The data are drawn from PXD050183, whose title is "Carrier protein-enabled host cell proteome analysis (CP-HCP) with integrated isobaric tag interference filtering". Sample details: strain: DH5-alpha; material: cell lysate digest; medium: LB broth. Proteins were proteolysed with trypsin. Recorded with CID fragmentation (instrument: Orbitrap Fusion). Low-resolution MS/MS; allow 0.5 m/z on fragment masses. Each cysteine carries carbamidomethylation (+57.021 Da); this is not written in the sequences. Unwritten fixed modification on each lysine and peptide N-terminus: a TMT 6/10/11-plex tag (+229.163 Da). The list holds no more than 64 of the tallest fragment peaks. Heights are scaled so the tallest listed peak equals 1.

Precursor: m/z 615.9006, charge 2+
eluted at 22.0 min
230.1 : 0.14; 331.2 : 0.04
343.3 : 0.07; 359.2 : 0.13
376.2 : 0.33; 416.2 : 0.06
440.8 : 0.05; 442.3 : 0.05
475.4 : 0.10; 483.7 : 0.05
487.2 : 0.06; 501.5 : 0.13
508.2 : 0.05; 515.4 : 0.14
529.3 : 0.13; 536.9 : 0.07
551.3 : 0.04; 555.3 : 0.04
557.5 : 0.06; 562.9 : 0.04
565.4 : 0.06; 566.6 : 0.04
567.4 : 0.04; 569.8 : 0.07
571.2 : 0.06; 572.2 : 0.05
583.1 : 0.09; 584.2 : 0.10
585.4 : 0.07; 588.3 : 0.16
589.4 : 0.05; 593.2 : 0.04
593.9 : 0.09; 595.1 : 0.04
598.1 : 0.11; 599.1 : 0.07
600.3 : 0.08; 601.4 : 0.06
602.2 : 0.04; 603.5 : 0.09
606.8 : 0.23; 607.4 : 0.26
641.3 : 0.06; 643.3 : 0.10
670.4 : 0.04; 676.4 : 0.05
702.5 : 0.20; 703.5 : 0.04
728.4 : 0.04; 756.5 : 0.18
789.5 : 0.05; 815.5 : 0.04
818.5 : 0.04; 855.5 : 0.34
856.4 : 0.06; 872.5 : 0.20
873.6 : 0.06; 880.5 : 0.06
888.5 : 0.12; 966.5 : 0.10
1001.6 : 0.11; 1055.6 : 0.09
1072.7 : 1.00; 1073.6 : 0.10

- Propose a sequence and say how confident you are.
  EGINLVK (confidence 99%)

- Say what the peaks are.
    855.5 b6
  376.2 y1
  606.8 precursor-H2O(2+)
  702.5 y4
  872.5 y6
  756.5 b5
  588.3 y3
  529.3 b3
  359.2 b1
  643.3 b4
  475.4 y2
  856.4 b6 13C
  416.2 b2
  873.6 y6 13C
  589.4 y3 13C
  331.2 a1
  815.5 y5
  703.5 y4 13C

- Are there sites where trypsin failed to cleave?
  No, none.

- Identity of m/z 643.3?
  m/z 643.3 corresponds to b4, i.e. the first 4 residues (EGIN), charge 1+.

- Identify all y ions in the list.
  y1, y2, y3, y4, y5 and y6.

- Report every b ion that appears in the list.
  b1, b2, b3, b4, b5 and b6.